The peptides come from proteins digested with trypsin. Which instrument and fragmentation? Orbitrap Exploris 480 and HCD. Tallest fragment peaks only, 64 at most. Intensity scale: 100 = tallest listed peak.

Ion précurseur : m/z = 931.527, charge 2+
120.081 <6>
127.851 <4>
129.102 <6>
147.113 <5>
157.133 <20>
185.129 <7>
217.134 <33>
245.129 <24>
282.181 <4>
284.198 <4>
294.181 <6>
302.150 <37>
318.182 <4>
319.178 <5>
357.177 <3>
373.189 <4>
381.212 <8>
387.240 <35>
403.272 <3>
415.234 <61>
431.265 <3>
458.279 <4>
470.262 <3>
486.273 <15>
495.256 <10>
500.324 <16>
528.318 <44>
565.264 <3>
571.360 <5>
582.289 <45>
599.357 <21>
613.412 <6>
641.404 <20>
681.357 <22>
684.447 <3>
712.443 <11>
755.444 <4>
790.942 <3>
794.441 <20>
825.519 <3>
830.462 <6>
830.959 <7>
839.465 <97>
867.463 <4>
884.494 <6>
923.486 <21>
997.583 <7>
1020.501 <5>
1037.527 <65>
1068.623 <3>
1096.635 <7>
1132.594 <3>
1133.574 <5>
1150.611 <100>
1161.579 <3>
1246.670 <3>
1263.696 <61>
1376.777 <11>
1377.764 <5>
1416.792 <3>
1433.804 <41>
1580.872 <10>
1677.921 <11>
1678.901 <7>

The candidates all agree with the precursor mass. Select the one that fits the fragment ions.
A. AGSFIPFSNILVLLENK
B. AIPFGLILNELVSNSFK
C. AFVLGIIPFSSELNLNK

The answer is B, AIPFGLILNELVSNSFK.

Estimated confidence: 99%
Peak annotations: 147.11 y_1; 294.18 y_2; 381.21 y_3; 495.26 y_4; 582.29 y_5; 681.36 y_6; 794.44 y_7; 923.49 y_8; 1037.53 y_9; 1150.61 y_10; 1263.70 y_11; 1376.78 y_12; 1433.80 y_13; 1580.87 y_14; 790.94 y_14++; 1677.92 y_15; 839.47 y_15++; 185.13 b_2; 282.18 b_3; 486.27 b_5; 599.36 b_6; 712.44 b_7; 825.52 b_8; 129.10 y_1-H2O; 565.26 y_5-NH3; 1020.50 y_9-NH3; 1132.59 y_10-H2O; 1133.57 y_10-NH3; 1246.67 y_11-NH3; 830.46 y_15-H2O++; 830.96 y_15-NH3++; 157.13 a_2; 458.28 a_5; 571.36 a_6; 684.45 a_7; 217.13 int PF-CO; 245.13 int PF; 284.20 int GLI; 302.15 int PFG; 318.18 int FGL; 357.18 int LNE; 415.23 int IPFG; 431.27 int FGLI; 470.26 int ILNE; 528.32 int PFGLI; 641.40 int PFGLIL; 120.08 imm. F